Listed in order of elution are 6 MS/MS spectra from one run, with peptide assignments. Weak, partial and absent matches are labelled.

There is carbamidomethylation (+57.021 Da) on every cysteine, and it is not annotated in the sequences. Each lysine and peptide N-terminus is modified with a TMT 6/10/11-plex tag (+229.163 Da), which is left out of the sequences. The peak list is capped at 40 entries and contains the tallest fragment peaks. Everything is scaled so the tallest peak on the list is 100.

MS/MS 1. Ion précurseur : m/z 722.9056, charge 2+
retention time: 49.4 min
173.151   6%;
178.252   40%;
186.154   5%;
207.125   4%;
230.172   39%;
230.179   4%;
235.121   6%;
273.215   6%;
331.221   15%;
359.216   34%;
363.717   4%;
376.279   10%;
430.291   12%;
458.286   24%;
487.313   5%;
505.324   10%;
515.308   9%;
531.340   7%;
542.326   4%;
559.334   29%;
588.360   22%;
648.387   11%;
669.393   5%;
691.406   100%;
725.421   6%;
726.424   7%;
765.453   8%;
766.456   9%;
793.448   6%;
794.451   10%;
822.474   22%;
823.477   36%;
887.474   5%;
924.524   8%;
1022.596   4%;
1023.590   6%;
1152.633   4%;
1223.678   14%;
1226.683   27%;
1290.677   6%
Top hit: EVTPHM[Oxidation]EK (99%)
Modified residues: oxidation on M6; Elemental formula: C57[13C]8H107N13[15N]2O19S; Monoisotopic mass: 1443.7797 Da; Mass error: +11.7 ppm; Matched intensity: 43%
Marked peaks:
230.172 cleaved tag
331.221 a1
359.216 b1
376.279 y1
430.291 a2
458.286 b2
487.313 y2-H2O
505.324 y2
531.340 a3
559.334 b3
588.360 y3-CH4SO
725.421 y4-CH4SO
765.453 a5
793.448 b5
822.474 y5-CH4SO
1022.596 y7-CH4SO

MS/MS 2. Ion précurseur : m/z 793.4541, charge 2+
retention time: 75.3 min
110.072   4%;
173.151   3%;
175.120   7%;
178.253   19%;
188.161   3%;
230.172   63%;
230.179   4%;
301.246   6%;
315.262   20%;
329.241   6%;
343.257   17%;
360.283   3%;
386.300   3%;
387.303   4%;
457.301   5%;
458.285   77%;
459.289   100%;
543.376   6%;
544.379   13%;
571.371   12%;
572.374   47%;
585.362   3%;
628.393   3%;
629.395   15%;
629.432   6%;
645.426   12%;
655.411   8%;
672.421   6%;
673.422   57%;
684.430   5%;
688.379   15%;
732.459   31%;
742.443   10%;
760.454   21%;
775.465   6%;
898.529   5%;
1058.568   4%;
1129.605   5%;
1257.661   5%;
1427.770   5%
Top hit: VQAGVVDANLGSAR (45%); else VQAGVVDANIGSAR (45%)
The I/L forms fit the peaks equally well.
Marked peaks (best match):
175.120 y1
230.172 cleaved tag
301.246 a1
329.241 b1
457.301 b2
585.362 b4
684.430 b5
688.379 y7
898.529 b7
1058.568 y11
1129.605 y12
1257.661 y13

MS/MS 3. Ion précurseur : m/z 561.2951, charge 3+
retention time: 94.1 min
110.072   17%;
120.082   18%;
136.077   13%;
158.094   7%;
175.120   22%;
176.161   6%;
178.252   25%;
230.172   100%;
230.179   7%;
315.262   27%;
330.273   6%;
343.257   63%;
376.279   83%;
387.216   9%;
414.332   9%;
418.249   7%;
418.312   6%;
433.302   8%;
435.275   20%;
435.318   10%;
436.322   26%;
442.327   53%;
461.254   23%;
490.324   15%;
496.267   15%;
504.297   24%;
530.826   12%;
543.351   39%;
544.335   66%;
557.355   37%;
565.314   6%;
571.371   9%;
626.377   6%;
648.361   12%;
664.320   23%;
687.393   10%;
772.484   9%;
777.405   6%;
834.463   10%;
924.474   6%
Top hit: GFDDIFYVPHSR (90%)
Modified residues: only the fixed ones; Elemental formula: C76[13C]4H113N18[15N]O21; Monoisotopic mass: 1680.8463 Da; Mass error: +10.2 ppm; Matched intensity: 26%
Marked peaks:
110.072 imm H
120.082 imm F
136.077 imm Y
158.094 y1-NH3
175.120 y1
230.172 cleaved tag
496.267 y4
664.320 b4
777.405 b5
924.474 b6

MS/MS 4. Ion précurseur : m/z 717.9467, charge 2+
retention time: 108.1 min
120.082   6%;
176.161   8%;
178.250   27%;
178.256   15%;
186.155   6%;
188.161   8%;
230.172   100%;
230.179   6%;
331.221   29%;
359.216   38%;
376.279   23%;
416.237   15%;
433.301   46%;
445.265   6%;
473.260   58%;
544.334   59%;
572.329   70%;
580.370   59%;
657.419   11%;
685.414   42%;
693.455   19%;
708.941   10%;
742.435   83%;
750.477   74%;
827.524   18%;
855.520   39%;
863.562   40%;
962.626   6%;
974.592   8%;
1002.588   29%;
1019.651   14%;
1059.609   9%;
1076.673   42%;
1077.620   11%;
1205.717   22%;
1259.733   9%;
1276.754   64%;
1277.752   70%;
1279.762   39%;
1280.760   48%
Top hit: EGGVLGLFGK (99%)
Modified residues: only the fixed ones; Elemental formula: C61[13C]8H113N13[15N]2O17; Monoisotopic mass: 1433.8648 Da; Mass error: +9.8 ppm; Matched intensity: 74%
Marked peaks:
120.082 imm F
230.172 cleaved tag
331.221 a1
359.216 b1
376.279 y1
416.237 b2
433.301 y2
445.265 a3
473.260 b3
544.334 a4
572.329 b4
580.370 y3
657.419 a5
685.414 b5
693.455 y4
708.941 precursor-H2O++
742.435 b6
750.477 y5
827.524 a7
855.520 b7
863.562 y6
962.626 y7
974.592 a8
1002.588 b8
1019.651 y8
1059.609 b9
1076.673 y9

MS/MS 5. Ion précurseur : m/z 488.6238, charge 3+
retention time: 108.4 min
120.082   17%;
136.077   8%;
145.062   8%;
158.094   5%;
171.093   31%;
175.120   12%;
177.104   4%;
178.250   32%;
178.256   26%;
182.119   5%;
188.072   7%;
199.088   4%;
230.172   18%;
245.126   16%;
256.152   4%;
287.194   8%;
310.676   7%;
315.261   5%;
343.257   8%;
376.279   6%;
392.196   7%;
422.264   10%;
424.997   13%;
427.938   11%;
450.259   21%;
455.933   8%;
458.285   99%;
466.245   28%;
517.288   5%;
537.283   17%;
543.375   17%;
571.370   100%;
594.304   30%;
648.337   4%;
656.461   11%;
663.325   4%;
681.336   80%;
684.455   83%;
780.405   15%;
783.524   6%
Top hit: IDLLVSGAGFSR (99%)
Modified residues: only the fixed ones; Elemental formula: C63[13C]4H111N16[15N]O19; Monoisotopic mass: 1462.8347 Da; Mass error: +10.2 ppm; Matched intensity: 73%
Marked peaks:
120.082 imm F
145.062 internal-SG
158.094 y1-NH3
175.120 y1
230.172 cleaved tag
245.126 y2-NH3
315.261 a1
343.257 b1
392.196 y3-NH3
458.285 b2
466.245 y4
537.283 y5
543.375 a3
571.370 b3
594.304 y6
656.461 a4
663.325 y7-H2O
681.336 y7
684.455 b4
780.405 y8
783.524 b5

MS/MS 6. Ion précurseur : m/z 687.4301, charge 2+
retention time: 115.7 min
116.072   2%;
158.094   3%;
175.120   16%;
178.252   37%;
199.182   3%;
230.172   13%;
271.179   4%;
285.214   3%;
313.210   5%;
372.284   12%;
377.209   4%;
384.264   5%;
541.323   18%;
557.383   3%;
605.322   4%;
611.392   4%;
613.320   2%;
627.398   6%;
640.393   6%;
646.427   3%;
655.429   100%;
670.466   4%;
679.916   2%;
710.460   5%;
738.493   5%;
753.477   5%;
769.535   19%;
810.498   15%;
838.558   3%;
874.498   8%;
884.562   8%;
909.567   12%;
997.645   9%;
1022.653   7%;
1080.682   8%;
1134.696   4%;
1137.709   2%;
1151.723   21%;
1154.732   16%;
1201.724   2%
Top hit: M[Oxidation]IDVLGVLIR (99%)
Modified residues: oxidation on M1; Elemental formula: C59[13C]4H113N14[15N]O16S; Monoisotopic mass: 1372.8315 Da; Mass error: +10.3 ppm; Matched intensity: 64%
Marked peaks:
158.094 y1-NH3
175.120 y1
230.172 cleaved tag
271.179 y2-NH3
377.209 b1
384.264 y3-NH3
541.323 b3-CH4SO
557.383 y5
605.322 b3
640.393 b4-CH4SO
655.429 precursor-CH4SO++
670.466 y6
753.477 b5-CH4SO
769.535 y7
810.498 b6-CH4SO
874.498 b6
884.562 y8
909.567 b7-CH4SO
997.645 y9
1022.653 b8-CH4SO

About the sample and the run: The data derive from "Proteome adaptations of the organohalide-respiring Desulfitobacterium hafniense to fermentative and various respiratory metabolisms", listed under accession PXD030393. Sample: Desulfitobacterium hafniense DCB-2. The proteins underwent trypsin digestion. The mass spectrometer used was Orbitrap Fusion Lumos, with HCD as the fragmentation method.